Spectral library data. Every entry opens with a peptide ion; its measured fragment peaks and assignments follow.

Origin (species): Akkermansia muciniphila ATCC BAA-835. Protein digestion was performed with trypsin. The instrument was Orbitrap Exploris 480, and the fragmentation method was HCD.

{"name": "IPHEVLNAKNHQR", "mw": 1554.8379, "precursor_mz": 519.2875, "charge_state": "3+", "moz": [110.071, 129.102, 166.061, 175.119, 183.149, 211.144, 235.119, 267.108, 277.643, 303.177, 366.176, 377.209, 434.228, 440.237, 443.566, 449.241, 452.569, 475.588, 475.918, 481.592, 490.773, 502.243, 513.284, 540.306, 554.279, 576.313, 593.305, 595.823, 596.319, 604.828, 664.344, 664.846, 673.356, 682.374, 721.883, 753.413, 867.454, 980.540, 1079.609, 1208.645], "height": [21, 24, 7, 12, 7, 5, 21, 12, 4, 6, 5, 4, 5, 14, 14, 100, 7, 6, 12, 87, 9, 6, 4, 15, 36, 5, 4, 7, 10, 41, 7, 7, 45, 10, 17, 7, 9, 8, 8, 5], "annotation": ["imm H", "", "", "y1", "a2", "b2", "int(PH)", "int(HE)", "y4²⁺", "y2", "int(HEV)", "y6²⁺", "y7²⁺", "y3", "", "y11³⁺", "", "", "", "y12³⁺", "y8²⁺", "", "precursor-H2O³⁺", "y9²⁺", "y4", "b5", "", "y10-H2O²⁺", "y10-NH3²⁺", "y10²⁺", "", "y11-NH3²⁺", "y11²⁺", "y5", "y12²⁺", "y6", "y7", "y8", "y9", "y10"]}
Confidence in the match: very high, 99%